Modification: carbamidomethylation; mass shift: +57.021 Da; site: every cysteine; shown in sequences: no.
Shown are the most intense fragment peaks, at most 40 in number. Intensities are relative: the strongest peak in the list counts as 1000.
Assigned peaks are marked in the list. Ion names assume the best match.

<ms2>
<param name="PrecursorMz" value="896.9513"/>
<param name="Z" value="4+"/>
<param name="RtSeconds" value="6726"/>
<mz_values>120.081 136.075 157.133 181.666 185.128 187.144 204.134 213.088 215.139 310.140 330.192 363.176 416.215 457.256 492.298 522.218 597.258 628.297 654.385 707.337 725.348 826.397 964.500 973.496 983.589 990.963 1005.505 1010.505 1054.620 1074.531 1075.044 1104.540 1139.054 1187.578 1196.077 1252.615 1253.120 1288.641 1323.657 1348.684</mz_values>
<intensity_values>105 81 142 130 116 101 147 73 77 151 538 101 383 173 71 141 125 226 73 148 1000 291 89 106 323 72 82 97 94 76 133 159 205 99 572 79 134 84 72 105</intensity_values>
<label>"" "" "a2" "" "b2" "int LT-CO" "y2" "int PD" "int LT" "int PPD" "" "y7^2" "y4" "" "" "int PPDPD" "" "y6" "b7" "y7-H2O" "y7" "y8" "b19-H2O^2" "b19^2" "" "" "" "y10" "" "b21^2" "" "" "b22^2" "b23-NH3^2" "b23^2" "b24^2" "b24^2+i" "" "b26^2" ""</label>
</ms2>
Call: ALLDAGLLHGDCLTVTGHTMAENLAAITPPDPDGK - strong, 90%
PTMs: only the fixed ones
Bonds covered: 14 of 34
Protein match: Dihydroxy-acid dehydratase (ilvD, P9WKJ5)
Position in protein: 349-383
Measured neutral mass: 3583.776 Da
Residues whose order the peaks leave open: A1-L2, L3-L7, L8-T19, M20-A21, P30-D31, P32-D33, G34-K35

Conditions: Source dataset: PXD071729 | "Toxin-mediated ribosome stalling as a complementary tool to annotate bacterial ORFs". Sample from Mycobacterium tuberculosis H37Rv. Enzyme: trypsin. Spectra from Orbitrap Eclipse.